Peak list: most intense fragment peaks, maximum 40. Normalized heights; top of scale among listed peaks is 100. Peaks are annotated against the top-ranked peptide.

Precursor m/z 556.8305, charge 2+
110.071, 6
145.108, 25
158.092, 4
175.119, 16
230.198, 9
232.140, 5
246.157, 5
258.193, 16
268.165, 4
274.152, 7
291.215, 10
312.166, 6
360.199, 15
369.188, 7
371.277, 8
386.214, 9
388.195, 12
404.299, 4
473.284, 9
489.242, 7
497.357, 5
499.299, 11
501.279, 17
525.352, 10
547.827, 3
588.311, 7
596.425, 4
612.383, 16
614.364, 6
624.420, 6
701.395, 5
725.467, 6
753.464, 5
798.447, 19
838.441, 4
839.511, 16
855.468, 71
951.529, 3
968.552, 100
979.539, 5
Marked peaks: y1 +R 175.119 | y2 +G 232.140 | y4 +GP 386.214 | y5 +L 499.299 | y6 +L 612.383 | y7 +I 725.467 | y8 +N 839.511 | b1 +[+144.1021]-E 274.152 | b2 +N 388.195 | b3 +I 501.279 | b4 +L 614.364 | y1-17 158.092 | y3-17 312.166 | y4-17 369.188 | a1 246.157 | a2 360.199 | a3 473.284 | precursor-18^2 547.827 | int(LGP) 268.165 | intact tag 145.108
Plausible peptides: {"[+144.1021]-ENILLGPGR": 0.50, "[+144.1021]-ENIILGPGR": 0.50}
The I/L forms fit the peaks equally well.
Measured neutral mass: 1111.646 Da

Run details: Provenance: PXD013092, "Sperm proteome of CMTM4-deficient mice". Organism of origin: Mus musculus. Sample details: material: sperm; itraq mix: Cmtm4 knockout and wild type. Digestion: trypsin. Instrument | Q Exactive.